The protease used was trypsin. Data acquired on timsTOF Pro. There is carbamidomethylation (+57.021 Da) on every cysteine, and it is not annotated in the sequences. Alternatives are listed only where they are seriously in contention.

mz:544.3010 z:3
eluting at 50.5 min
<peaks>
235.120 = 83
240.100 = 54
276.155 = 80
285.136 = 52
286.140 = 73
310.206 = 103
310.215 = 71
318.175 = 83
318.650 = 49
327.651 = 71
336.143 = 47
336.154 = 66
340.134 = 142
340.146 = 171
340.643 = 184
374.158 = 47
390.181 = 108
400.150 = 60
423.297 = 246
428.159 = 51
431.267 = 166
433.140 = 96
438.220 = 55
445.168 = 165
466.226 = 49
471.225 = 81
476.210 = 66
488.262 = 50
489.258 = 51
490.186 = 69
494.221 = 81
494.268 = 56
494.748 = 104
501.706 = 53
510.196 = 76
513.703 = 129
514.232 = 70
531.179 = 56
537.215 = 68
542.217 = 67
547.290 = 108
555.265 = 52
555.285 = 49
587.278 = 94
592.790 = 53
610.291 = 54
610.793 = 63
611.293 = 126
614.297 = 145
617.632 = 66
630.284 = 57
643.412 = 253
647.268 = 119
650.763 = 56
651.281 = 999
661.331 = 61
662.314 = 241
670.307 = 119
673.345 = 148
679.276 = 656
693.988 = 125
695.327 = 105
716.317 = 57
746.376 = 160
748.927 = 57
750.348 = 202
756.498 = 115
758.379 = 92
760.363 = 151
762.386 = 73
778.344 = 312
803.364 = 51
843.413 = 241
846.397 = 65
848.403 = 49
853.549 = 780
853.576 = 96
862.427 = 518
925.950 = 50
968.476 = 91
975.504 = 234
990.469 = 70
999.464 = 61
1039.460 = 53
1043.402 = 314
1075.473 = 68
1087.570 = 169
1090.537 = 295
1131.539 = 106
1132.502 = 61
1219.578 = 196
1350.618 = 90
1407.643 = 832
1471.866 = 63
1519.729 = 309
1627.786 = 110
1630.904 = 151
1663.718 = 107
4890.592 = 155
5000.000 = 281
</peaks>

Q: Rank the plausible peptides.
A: HFCPHVPIVLIGNK - 99%

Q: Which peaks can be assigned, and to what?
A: a5 = 651.281, y8 = 853.549, b5 = 679.276, b6 = 778.344, y6 = 643.412, PIVL internal = 423.297, a6 = 750.348, b5^2 = 340.146, b9 = 1087.570, y4 = 431.267, b3 = 445.168, y7 = 756.498, b8^2 = 494.748, y3 = 318.175, CPHV internal = 494.221, b4 = 542.217, b2 = 285.136

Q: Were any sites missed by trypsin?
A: There are none.

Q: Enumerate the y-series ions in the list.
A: y3, y4, y6, y7 and y8.